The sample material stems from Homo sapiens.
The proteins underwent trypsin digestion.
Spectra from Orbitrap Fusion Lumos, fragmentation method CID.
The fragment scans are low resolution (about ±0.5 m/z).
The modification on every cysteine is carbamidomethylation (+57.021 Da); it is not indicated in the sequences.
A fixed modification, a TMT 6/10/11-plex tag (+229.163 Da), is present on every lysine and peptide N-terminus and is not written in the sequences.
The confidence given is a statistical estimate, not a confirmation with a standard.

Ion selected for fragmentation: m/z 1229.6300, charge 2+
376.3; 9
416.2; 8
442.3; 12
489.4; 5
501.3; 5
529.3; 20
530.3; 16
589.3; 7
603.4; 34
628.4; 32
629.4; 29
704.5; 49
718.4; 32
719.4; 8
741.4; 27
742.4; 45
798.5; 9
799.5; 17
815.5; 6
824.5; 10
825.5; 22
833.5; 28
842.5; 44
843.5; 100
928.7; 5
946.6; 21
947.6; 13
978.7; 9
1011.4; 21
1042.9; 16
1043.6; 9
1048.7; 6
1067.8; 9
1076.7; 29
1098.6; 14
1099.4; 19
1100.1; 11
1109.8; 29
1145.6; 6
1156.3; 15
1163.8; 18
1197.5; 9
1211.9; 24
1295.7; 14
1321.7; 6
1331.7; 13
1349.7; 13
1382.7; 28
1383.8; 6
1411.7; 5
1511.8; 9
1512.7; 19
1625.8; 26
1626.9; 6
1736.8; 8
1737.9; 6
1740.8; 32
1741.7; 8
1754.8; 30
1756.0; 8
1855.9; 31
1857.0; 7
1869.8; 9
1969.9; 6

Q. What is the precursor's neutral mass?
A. That works out to 2457.245 Da: (m/z − 1.00728) × 2.

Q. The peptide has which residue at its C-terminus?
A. It is lysine (K).

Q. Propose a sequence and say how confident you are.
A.
* LVFDENESWYLDDNIK (confidence 99%)

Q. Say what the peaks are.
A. b4 (704.5); y3 (603.4); y4 (718.4); b12 (1740.8); b13 (1855.9); y12 (1754.8); b7 (1076.7); y9 (1382.7); y5 or b5 (833.5); y11 or b11 (1625.8); y6 (946.6); b10 (1512.7); y8 (1295.7); b9 (1349.7); b9-H2O (1331.7); b2 (442.3); y1 (376.3); y10 (1511.8); y13 (1869.8); y12+i (1756.0); y12-H2O (1736.8); y4+i (719.4); b12+i (1741.7); b13+i (1857.0); b3 (589.3); b8-H2O (1145.6); y12-H2O+i (1737.9); y9+i (1383.8); a7 (1048.7); b14 (1969.9); a9 (1321.7); y2 (489.4)

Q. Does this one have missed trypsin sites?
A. The peptide contains none.

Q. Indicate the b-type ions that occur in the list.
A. b2, b3, b4, b7, b9, b10, b12, b13 and b14.

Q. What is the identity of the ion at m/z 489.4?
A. m/z 489.4 is labelled y2, which refers to the last 2 residues (IK), charge 1+.

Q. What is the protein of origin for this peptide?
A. Ceruloplasmin (CP, P00450), residues 921 to 936.